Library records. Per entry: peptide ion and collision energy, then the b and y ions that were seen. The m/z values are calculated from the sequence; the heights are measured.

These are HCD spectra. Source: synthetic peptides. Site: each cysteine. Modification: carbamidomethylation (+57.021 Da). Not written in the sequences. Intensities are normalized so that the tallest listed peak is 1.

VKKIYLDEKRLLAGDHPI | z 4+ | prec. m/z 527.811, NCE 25
228.171   0.083 <b2>
229.155   0.708 <y2>
416.907   0.292 <y11^3>
560.335   0.042 <y10^2>
584.993   0.083 <y15^3>
624.857   0.083 <y11^2>
627.363   0.375 <b16^3>
627.691   1.000 <y16^3>
670.390   0.208 <y17^3>
682.370   0.125 <y12^2>
860.524   0.083 <b7>
872.012   0.083 <b15^2>

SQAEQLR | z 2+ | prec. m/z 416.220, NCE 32
175.119   0.210 <y1>
216.098   0.260 <b2>
287.135   0.050 <b3>
288.203   0.070 <y2>
416.262   0.280 <y3>
545.304   0.200 <y4>
616.341   1.000 <y5>

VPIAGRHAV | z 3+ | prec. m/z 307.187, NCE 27
118.086   0.030 <y1>
189.123   0.040 <y2>
197.128   0.010 <b2>
305.675   0.130 <y6^2>
326.182   0.040 <y3>
362.217   0.200 <y7^2>
401.738   0.010 <b8^2>
410.743   0.260 <y8^2>
539.305   0.160 <y5>
610.342   1.000 <y6>
723.426   0.300 <y7>

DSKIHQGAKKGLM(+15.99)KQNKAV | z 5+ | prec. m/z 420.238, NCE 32
118.086   1.000 <y1>
189.123   0.500 <y2>
203.066   0.310 <b2>
216.134   0.430 <y4^2>
280.164   0.060 <y5^2>
291.156   0.370 <b5^2>
317.218   0.160 <y3>
331.161   0.120 <b3>
344.211   0.070 <y6^2>
355.185   0.230 <b6^2>
365.209   0.280 <b10^3>
378.222   0.120 <y10^3>
383.696   0.080 <b7^2>
417.729   0.170 <y7^2>
421.910   0.040 <b12^3>
431.261   0.370 <y4>
444.245   0.460 <b4>
463.606   0.230 <y13^3>
474.271   0.190 <y8^2>
483.262   0.170 <b9^2>
502.781   0.240 <y9^2>
506.292   0.070 <y14^3>
513.621   0.160 <b14^3>
547.309   0.080 <b10^2>
551.979   0.210 <y15^3>
559.320   0.120 <y5>
566.829   0.100 <y10^2>
581.304   0.360 <b5>
589.673   0.130 <y16^3>
687.415   0.080 <y6>
758.935   0.050 <y14^2>
834.450   0.040 <y7>

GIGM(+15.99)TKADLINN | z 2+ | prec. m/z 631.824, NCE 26
133.061   0.300 <y1>
171.113   0.090 <b2>
228.134   0.130 <b3>
247.104   1.000 <y2>
360.188   0.090 <y3>
375.170   0.070 <b4>
395.692   0.020 <b8^2>
452.234   0.110 <b9^2>
473.272   0.020 <y4>
476.217   0.030 <b5>
508.776   0.080 <b10^2>
546.771   0.010 <y10^2>
565.797   0.100 <b11^2>
603.313   0.010 <y11^2>
604.312   0.050 <b6>
675.349   0.060 <b7>
787.431   0.040 <y7>
790.376   0.130 <b8>
888.479   0.080 <y8>
903.460   0.630 <b9>
1016.544   0.830 <b10>
1035.514   0.010 <y9>
1092.535   0.130 <y10>
1130.587   0.120 <b11>

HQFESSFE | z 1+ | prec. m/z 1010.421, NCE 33
266.125   1.000 <b2>
295.129   0.100 <y2>
413.193   0.340 <b3>
542.236   0.360 <b4>
629.268   0.140 <b5>
716.300   0.130 <b6>
863.368   0.100 <b7>

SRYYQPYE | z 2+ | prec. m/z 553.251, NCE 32
148.060   0.100 <y1>
244.140   0.030 <b2>
311.124   0.120 <y2>
349.666   0.120 <b5^2>
398.193   0.060 <b6^2>
407.204   0.030 <b3>
408.177   0.200 <y3>
570.267   0.180 <b4>
698.326   1.000 <b5>
958.442   0.080 <b7>

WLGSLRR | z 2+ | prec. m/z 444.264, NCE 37
175.119   1.000 <y1>
266.172   0.020 <y4^2>
294.682   0.090 <y5^2>
300.171   0.060 <b2>
331.220   0.020 <y2>
351.224   0.240 <y6^2>
531.336   0.050 <y4>
588.358   0.430 <y5>
701.442   0.230 <y6>
713.409   0.040 <b6>

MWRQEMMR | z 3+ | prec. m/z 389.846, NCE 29
175.119   0.140 <y1>
306.159   0.050 <y2>
425.705   0.240 <y6^2>
437.200   0.070 <y3>
518.744   1.000 <y7^2>
566.242   0.030 <y4>
694.301   0.090 <y5>
731.329   0.050 <b5>
862.370   0.040 <b6>

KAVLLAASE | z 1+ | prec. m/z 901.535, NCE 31
148.060   0.040 <y1>
200.139   0.060 <b2>
235.092   0.080 <y2>
299.208   0.330 <b3>
412.292   0.870 <b4>
490.251   0.100 <y5>
525.376   1.000 <b5>
596.413   1.000 <b6>
603.335   0.100 <y6>
667.450   0.920 <b7>
754.482   0.360 <b8>

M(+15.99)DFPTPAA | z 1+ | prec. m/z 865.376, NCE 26
258.145   0.860 <y3>
263.070   0.280 <b2>
359.193   0.050 <y4>
410.138   1.000 <b3>
456.245   0.670 <y5>
507.191   0.070 <b4>
603.314   0.190 <y6>
608.238   0.310 <b5>
776.328   0.080 <b7>

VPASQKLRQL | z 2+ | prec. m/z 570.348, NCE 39
132.102   0.020 <y1>
197.128   0.190 <b2>
260.160   0.030 <y2>
268.166   0.060 <b3>
355.198   0.020 <b4>
393.253   0.020 <y6^2>
416.262   0.190 <y3>
436.769   0.180 <y7^2>
440.772   0.010 <b8^2>
472.288   0.240 <y8^2>
483.256   0.010 <b5>
504.801   0.020 <b9^2>
520.814   1.000 <y9^2>
529.346   0.320 <y4>
657.441   0.380 <y5>
785.499   0.240 <y6>
872.531   0.810 <y7>
943.568   0.930 <y8>
1040.621   0.320 <y9>